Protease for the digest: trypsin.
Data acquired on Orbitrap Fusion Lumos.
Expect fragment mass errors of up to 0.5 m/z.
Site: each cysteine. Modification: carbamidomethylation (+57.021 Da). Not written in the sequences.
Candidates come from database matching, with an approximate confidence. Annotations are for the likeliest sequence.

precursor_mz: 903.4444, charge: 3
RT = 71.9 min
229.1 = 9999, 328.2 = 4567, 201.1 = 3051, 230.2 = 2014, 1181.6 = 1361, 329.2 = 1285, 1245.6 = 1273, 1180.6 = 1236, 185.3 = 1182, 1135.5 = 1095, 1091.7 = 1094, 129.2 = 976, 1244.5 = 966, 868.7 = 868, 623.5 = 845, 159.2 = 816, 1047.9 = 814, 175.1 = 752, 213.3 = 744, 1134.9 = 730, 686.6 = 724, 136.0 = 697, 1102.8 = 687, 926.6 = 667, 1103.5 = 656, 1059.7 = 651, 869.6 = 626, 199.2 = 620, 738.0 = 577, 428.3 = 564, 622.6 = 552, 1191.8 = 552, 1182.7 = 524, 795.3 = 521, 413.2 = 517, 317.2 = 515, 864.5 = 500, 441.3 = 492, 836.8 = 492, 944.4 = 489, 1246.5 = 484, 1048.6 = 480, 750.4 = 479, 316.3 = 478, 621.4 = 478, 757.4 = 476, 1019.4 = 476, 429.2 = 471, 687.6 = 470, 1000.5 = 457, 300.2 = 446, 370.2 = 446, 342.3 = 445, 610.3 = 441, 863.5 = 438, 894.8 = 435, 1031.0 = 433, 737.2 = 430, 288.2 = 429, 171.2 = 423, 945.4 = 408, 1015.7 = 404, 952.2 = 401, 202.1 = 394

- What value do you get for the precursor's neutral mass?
  By the relation M = (m/z − 1.00728) × 3, M is 2707.311 Da.

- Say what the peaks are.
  {"y(1)+": 175.1, "y(5)+": 621.4, "y(6)+": 750.4, "y(7)+": 863.5, "y(8)+": 1000.5, "y(10)+": 1244.5, "y(14)++": 868.7, "y(18)++": 1047.9, "b(2)+": 229.1, "b(3)+": 328.2, "b(4)+": 441.3, "a(2)+": 201.1, "a(3)+": 300.2, "imm Y": 136.0}

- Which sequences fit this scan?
  VEVLSSGADDYVTKPFHIEEVM[Oxidation]AR
Confidence in the match: very strong

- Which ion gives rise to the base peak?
  The ion b(2)+ gives the peak at m/z 229.1; it corresponds to the first 2 residues (VE), charge 1+.

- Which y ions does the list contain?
  y1, y5, y6, y7, y8, y10, y14 and y18.

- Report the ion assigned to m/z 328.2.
  Peak at m/z 328.2, assigned b(3)+: the first 3 residues (VEV), charge 1+.

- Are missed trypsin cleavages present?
  No site was missed.